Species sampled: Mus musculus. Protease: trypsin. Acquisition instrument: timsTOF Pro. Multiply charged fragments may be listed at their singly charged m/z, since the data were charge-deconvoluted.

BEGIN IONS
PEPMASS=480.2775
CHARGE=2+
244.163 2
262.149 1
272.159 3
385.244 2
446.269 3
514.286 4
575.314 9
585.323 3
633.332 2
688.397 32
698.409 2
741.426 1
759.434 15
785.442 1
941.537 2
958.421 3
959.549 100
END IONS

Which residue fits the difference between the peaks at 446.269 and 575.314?
The match is glutamate (E): gap 129.045, residue mass 129.043.

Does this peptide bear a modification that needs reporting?
Yes. Modification list: lactylation on K1.

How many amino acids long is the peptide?
It has 8 residues.

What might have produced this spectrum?
K(lac)ALEAISR [0.90]

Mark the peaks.
y2 at 262.149, y4 at 446.269, y5 at 575.314, y6 at 688.397, y7 at 759.434, b2 at 272.159, b3 at 385.244, b4 at 514.286, b5 at 585.323, b6 at 698.409, b7 at 785.442, y7-H2O at 741.426, a2 at 244.163, p at 959.549

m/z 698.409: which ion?
The identity of the m/z 698.409 peak is b6: the first 6 residues (KALEAI), charge 1+.

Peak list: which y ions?
y2, y4, y5, y6 and y7.

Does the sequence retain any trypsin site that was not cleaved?
None were missed.

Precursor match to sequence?
The calculated m/z equals 480.2796; accordingly, the error equals -4.5 ppm.